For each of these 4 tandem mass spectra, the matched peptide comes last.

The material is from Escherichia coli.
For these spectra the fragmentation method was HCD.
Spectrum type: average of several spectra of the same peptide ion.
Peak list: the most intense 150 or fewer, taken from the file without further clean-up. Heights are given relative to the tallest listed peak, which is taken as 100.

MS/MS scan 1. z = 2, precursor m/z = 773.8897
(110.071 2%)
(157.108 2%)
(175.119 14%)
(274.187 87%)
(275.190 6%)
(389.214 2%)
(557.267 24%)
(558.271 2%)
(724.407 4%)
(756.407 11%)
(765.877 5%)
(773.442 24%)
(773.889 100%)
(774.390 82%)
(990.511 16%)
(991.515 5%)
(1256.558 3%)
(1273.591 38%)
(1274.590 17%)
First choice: RVGEDHEVHVDVR
Conf.: very likely, 90%
Peak identities: 110.071 (H immonium), 157.108 (y1-H2O), 175.119 (y1), 274.187 (y2), 275.190 (y2+i), 389.214 (y3), 557.267 (b5), 558.271 (b5+i), 724.407 (y6), 773.889 (p^2), 774.390 (p^2+i), 990.511 (y8), 991.515 (y8+i), 1256.558 (b11-NH3), 1273.591 (b11), 1274.590 (b11+i)

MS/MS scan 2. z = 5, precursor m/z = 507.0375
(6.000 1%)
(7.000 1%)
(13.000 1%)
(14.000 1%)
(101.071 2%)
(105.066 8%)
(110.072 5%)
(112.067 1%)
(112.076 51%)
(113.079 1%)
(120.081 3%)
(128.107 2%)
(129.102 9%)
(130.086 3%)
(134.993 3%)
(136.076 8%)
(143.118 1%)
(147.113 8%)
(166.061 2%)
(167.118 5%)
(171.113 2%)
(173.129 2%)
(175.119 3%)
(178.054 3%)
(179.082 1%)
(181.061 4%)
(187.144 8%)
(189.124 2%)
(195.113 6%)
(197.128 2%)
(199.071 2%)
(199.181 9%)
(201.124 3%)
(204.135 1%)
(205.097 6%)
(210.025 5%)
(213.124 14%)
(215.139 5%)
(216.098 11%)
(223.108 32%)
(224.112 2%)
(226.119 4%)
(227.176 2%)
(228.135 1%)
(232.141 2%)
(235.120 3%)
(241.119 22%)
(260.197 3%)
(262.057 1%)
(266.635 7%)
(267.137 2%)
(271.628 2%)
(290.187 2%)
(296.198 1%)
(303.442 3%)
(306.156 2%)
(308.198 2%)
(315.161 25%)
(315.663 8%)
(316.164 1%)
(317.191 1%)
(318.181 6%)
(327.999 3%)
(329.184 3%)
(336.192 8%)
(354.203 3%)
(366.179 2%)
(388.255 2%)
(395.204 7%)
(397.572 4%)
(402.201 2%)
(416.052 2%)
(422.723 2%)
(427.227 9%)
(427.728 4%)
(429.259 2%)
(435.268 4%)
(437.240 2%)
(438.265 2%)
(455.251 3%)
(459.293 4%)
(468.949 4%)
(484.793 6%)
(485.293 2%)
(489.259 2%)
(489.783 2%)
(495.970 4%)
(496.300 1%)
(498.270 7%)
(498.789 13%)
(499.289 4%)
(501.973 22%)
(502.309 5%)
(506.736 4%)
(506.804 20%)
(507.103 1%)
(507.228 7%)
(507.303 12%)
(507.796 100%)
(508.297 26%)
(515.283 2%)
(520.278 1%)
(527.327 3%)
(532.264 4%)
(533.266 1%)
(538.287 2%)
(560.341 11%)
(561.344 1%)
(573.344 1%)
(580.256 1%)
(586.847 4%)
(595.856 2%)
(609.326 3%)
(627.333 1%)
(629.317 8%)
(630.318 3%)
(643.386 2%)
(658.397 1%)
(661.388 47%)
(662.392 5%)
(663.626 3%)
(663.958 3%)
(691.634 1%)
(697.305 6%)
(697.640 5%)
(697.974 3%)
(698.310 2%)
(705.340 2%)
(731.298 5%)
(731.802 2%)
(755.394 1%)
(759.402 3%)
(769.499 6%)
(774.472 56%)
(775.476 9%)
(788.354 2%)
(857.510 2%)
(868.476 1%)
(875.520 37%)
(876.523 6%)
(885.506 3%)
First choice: SQLITSYSHSKDYNYDPHYGR
Conf.: very likely, 90%
Peak identities: 101.071 (Q immonium), 110.072 (H immonium), 136.076 (Y immonium), 175.119 (y1), 199.071 (b2-NH3), 216.098 (b2), 232.141 (y2), 266.635 (y4^2), 267.137 (y4^2+i), 315.161 (y5^2), 315.663 (y5^2+i), 316.164 (y5^2+2i), 329.184 (b3), 395.204 (y3), 532.264 (y4), 533.266 (y4+i), 580.256 (y14^3), 629.317 (y5), 630.318 (y5+i), 663.626 (y16^3), 663.958 (y16^3+i), 697.305 (y17^3), 697.640 (y17^3+i), 697.974 (y17^3+2i), 698.310 (y17^3+3i)

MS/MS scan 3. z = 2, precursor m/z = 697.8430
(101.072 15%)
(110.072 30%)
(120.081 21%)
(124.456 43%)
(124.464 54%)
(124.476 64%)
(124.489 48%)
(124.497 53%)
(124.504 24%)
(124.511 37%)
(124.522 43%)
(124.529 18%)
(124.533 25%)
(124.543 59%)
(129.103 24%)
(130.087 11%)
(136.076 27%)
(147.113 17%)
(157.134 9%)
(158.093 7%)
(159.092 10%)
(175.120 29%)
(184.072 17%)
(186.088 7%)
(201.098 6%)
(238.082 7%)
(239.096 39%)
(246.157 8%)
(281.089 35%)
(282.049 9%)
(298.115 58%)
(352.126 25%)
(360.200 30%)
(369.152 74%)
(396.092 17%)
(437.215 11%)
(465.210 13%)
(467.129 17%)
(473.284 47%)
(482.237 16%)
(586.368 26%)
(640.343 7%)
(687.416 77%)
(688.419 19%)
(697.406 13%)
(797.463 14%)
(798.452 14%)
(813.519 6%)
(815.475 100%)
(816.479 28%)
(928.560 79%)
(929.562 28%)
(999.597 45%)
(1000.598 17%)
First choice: S(+79.97)NNALQTIINAR
Conf.: near certain, 99%
Peak identities: 101.072 (Q immonium), 158.093 (y1-NH3), 175.120 (y1), 184.072 (b2-H3PO4), 186.088 (int(NA)), 246.157 (y2), 282.049 (b2), 298.115 (b3-H3PO4), 360.200 (y3), 369.152 (b4-H3PO4), 396.092 (b3), 467.129 (b4), 473.284 (y4), 482.237 (b5-H3PO4), 586.368 (y5), 687.416 (y6), 688.419 (y6+i), 797.463 (y7-H2O), 798.452 (y7-NH3), 815.475 (y7), 816.479 (y7+i), 928.560 (y8), 929.562 (y8+i), 999.597 (y9), 1000.598 (y9+i)

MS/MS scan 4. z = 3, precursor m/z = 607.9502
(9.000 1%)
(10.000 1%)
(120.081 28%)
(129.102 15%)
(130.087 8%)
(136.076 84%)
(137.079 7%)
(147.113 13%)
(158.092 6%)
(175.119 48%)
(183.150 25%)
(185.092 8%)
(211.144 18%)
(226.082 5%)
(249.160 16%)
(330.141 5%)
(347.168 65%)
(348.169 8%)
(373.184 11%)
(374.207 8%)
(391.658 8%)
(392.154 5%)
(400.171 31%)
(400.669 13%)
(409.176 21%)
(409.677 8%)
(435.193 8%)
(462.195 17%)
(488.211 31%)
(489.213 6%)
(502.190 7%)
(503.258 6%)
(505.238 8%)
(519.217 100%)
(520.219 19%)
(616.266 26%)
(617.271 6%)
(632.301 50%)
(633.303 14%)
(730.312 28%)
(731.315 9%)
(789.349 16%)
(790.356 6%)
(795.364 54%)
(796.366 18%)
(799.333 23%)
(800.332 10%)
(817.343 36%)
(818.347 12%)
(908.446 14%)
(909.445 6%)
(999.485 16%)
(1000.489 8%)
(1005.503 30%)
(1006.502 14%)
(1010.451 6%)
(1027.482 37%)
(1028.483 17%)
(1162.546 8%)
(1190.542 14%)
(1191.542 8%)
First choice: RTDDQNSPLYIGN(+0.98)GDR
Conf.: near certain, 99%
Peak identities: 136.076 (Y immonium), 137.079 (Y immonium+i), 158.092 (y1-NH3), 175.119 (y1), 183.150 (int(PL-CO)), 185.092 (int(SP)), 211.144 (int(PL)), 330.141 (y3-NH3), 347.168 (y3), 348.169 (y3+i), 373.184 (b3), 374.207 (int(PLY)), 400.171 (b7-H2O^2), 400.669 (b7-H2O^2+i), 409.176 (b7^2), 409.677 (b7^2+i), 462.195 (y4), 488.211 (b4), 489.213 (b4+i), 502.190 (y5-NH3), 503.258 (y9^2), 505.238 (b9-H2O^2), 519.217 (y5), 520.219 (y5+i), 616.266 (b5), 617.271 (b5+i), 632.301 (y6), 633.303 (y6+i), 730.312 (b6), 731.315 (b6+i), 789.349 (a7), 790.356 (a7+i), 795.364 (y7), 796.366 (y7+i), 799.333 (b7-H2O), 800.332 (b7-H2O+i), 817.343 (b7), 818.347 (b7+i), 908.446 (y8), 909.445 (y8+i), 999.485 (a9), 1000.489 (a9+i), 1005.503 (y9), 1006.502 (y9+i), 1010.451 (b9-NH3), 1027.482 (b9), 1028.483 (b9+i), 1162.546 (a10), 1190.542 (b10), 1191.542 (b10+i)